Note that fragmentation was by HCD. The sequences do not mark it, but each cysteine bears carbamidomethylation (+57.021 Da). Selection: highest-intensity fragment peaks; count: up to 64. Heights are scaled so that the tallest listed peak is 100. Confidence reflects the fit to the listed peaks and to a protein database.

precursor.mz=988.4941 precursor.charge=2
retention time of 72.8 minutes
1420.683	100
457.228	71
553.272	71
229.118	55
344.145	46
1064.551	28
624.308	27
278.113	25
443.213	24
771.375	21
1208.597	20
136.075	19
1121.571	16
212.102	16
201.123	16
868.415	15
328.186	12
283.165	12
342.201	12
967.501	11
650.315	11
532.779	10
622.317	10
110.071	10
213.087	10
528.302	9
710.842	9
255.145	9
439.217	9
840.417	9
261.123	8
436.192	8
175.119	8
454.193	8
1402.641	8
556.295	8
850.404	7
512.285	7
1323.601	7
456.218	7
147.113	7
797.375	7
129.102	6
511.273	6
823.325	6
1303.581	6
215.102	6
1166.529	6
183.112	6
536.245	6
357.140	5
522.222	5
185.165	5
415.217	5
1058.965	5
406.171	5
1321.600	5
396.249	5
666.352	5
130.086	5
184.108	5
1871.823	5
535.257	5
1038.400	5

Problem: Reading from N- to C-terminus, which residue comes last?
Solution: Valine, symbol V.

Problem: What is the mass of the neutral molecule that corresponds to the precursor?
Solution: By the relation M = (m/z − 1.00728) × 2, M is 1974.974 Da.

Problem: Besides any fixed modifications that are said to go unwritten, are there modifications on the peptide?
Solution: None.

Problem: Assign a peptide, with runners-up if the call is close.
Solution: LDLDVPDSGPPVFAPSNHV
Match probability: 0.99

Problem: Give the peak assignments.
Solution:
m/z 110.071: Imm-H
m/z 201.123: a2
m/z 213.087: PD internal
m/z 215.102: DV internal
m/z 229.118: b2
m/z 255.145: y2
m/z 328.186: LDV internal
m/z 342.201: b3
m/z 344.145: DLD internal
m/z 357.140: PDSG internal
m/z 436.192: PSNH internal
m/z 439.217: b4-H2O
m/z 443.213: DLDV internal
m/z 454.193: PDSGP internal
m/z 456.218: y4
m/z 457.228: b4
m/z 512.285: PPVFA internal
m/z 528.302: a5
m/z 532.779: y10++
m/z 535.257: y5-H2O
m/z 536.245: y5-NH3
m/z 553.272: y5
m/z 556.295: b5
m/z 624.308: y6
m/z 710.842: y14++
m/z 771.375: y7
m/z 967.501: y9
m/z 1064.551: y10
m/z 1121.571: y11
m/z 1208.597: y12
m/z 1420.683: y14